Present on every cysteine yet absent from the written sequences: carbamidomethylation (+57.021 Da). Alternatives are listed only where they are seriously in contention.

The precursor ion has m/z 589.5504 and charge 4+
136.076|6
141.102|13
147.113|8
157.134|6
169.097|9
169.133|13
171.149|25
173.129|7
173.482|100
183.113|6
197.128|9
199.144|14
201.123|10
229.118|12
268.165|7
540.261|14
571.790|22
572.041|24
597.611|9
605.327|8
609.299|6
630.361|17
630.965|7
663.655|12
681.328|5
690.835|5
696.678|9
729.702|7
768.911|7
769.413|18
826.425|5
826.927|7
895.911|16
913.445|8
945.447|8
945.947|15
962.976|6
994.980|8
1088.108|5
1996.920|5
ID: APVVVVGDTHGQFHDLM(ox)EIFK
Assignment confidence: high
Chemical formula: C107H163N27O31S
Precursor mass error: -0.2 ppm
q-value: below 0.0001
Observed mass: 2354.172 Da
Residues the ladder does not order: G7-D8, T9-H10, G11-F20
Fragment assignments:
- y20++++ 13C, 572.041
- y20++++, 571.790
- y15++, 895.911
- y16++ 13C, 945.947
- y13+++, 540.261
- a2, 141.102
- y17+++, 663.655
- y18+++, 696.678
- b2, 169.097
- y15+++, 597.611
- y16-CH4SO++, 913.445
- y1, 147.113
- y16++, 945.447
- y17++, 994.980
- b3, 268.165
- y19+++, 729.702
- y17-CH4SO++, 962.976
- y11++, 690.835

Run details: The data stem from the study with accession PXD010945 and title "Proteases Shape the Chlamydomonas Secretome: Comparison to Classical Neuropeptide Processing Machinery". The biological material was derived from Chlamydomonas reinhardtii. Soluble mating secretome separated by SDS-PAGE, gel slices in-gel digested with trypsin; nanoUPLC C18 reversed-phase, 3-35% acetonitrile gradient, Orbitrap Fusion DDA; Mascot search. Sample details: material: soluble secretome of mating gametes; extract: SDS-PAGE gel slice, tryptic digest. Proteins were subjected to digestion with trypsin. Instrument: Orbitrap Fusion (fragmentation by HCD).